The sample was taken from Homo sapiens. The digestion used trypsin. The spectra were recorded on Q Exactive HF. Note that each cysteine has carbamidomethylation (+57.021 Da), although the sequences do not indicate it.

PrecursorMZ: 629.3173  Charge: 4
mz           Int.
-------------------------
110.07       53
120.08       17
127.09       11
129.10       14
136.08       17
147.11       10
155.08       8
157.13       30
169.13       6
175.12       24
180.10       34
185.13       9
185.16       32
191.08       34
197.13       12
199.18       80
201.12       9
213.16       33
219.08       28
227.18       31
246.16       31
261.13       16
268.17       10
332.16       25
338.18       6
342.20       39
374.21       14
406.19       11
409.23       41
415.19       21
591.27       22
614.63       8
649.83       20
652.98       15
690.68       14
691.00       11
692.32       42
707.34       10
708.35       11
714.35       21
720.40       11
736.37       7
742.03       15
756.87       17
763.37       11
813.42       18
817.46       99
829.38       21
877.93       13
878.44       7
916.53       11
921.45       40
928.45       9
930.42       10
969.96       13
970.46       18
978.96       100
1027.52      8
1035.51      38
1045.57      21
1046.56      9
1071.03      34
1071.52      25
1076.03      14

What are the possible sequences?
ILM(ox)AIDSELVDRDVVHTSEEAR, high

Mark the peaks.
110.07 is immonium H; 157.13 is int AI-CO; 175.12 is y1; 185.13 is int AI; 185.16 is int LV-CO; 191.08 is int M(ox)A-CO; 199.18 is a2; 213.16 is int LV; 219.08 is int M(ox)A; 227.18 is b2; 246.16 is y2; 261.13 is int LM(ox); 332.16 is int LM(ox)A; 338.18 is int VHT; 342.20 is int ELV; 374.21 is b3; 406.19 is y7-H2O 2+; 415.19 is y7 2+; 591.27 is y5; 614.63 is y16 3+; 649.83 is y11 2+; 652.98 is y17 3+; 690.68 is y18 3+; 692.32 is y6; 707.34 is y12 2+; 714.35 is y19 3+; 756.87 is y13 2+; 763.37 is y20 3+; 813.42 is y14 2+; 829.38 is y7; 877.93 is y15 2+; 921.45 is y16 2+; 928.45 is y8; 969.96 is y17-H2O 2+; 970.46 is y17-NH3 2+; 978.96 is y17 2+; 1027.52 is y9; 1035.51 is y18 2+; 1071.03 is y19 2+

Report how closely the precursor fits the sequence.
The calculated m/z is 629.3181, so the error is -1.2 ppm.

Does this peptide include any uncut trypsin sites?
Yes, 1; the enzyme did not cut after R12.